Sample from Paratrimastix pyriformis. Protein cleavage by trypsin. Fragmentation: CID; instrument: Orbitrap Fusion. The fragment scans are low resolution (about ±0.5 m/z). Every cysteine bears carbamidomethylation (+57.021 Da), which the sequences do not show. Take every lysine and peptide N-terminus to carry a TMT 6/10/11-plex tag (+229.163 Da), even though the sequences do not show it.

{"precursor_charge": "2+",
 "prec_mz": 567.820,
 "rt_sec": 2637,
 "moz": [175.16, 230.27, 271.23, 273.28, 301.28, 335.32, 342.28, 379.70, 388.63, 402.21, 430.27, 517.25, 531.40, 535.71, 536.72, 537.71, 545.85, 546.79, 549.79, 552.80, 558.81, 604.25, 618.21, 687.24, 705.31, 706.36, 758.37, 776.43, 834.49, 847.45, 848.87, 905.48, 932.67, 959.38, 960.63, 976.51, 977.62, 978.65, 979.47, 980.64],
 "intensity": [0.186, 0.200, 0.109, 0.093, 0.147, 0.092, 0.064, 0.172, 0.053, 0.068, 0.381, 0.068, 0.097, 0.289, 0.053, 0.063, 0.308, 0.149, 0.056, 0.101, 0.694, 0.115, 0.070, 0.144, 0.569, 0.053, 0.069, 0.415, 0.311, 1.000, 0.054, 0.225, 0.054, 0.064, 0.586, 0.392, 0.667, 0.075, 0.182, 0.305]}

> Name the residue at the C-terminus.
Arginine, written R.

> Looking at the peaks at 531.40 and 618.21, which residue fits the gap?
The residue mass of serine (S) is 87.03, which matches the gap of 86.81.

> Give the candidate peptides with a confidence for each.
AETSSAALR - 99%

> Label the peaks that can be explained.
175.16 -> y(1) | 271.23 -> y(2)-17 | 273.28 -> a(1) | 301.28 -> b(1) | 342.28 -> y(3)-17 | 402.21 -> a(2) | 430.27 -> y(4) or b(2) | 517.25 -> y(5) | 531.40 -> b(3) | 558.81 -> prec-18^2 | 604.25 -> y(6) | 618.21 -> b(4) | 705.31 -> y(7) | 706.36 -> y(7) iso1 | 758.37 -> b(6)-18 | 776.43 -> b(6) | 834.49 -> y(8) | 847.45 -> b(7) | 960.63 -> b(8)

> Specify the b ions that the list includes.
b1, b3, b4, b6, b7 and b8.

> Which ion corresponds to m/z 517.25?
The peak at m/z 517.25 belongs to y(5), i.e. the last 5 residues (SAALR), charge 1+.

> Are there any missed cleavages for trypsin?
No.

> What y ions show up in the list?
y1, y5, y6, y7 and y8.